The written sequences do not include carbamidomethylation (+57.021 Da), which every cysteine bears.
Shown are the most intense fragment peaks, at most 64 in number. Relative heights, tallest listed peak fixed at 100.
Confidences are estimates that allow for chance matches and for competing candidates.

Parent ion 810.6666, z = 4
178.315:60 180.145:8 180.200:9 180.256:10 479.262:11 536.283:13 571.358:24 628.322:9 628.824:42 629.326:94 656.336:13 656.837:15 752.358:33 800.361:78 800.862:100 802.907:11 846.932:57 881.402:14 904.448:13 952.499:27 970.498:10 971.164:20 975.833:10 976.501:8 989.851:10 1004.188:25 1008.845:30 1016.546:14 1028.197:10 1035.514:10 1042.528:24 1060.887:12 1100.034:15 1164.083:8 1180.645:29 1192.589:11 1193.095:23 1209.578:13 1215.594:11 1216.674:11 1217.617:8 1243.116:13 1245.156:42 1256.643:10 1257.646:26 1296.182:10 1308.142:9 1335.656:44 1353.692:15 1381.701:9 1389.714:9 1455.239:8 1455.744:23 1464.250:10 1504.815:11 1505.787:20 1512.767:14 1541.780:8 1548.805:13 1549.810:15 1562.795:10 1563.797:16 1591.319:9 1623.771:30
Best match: TVNFGDTEEAKKQINDYVEKGTQGKIVDL - secure
Calculated monoisotopic mass: 3238.6358 Da
Intensity explained: 45%
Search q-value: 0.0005
Protein's organism: Homo sapiens
Observed mass: 3238.637 Da
Order not fixed by the main ion series: T1-N3, D6-T7, E9-K11, Q13-N15, Y17-V18, Q23-G24, K25-I26
Peak labels: 846.932 [c15^2]; 1335.656 [c24^2]; 1245.156 [z22^2]; 752.358 [c7]; 1180.645 [z21^2]; 952.499 [z17^2]; 1004.188 [c27^3]; 571.358 [z5]; 1042.528 [c28^3]; 1455.744 [z26^2 isotope]; 1193.095 [c21^2 isotope]; 1505.787 [c27^2]; 971.164 [c26^3]; 1549.810 [z14+H]; 1100.034 [c19^2]; 881.402 [c8]; 1016.546 [z18^2]; 1548.805 [z14]; 1243.116 [c22^2]; 904.448 [c16^2]; 1209.578 [c11]; 536.283 [c5]; 1192.589 [c21^2]; 479.262 [c4]; 1035.514 [c18^2]; 975.833 [y26^3]; 970.498 [z26^3]; 1381.701 [z25^2]; 1389.714 [y25^2]; 1164.083 [c20^2]; 1455.239 [z26^2]

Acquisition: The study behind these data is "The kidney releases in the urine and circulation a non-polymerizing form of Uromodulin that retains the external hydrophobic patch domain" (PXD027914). This sample is of Homo sapiens origin. The sample: method: Orbitrap Fusion Lumos, chymotrypsin digest, EThcD. Cleaved with chymotrypsin. Fragmentation: EThcD.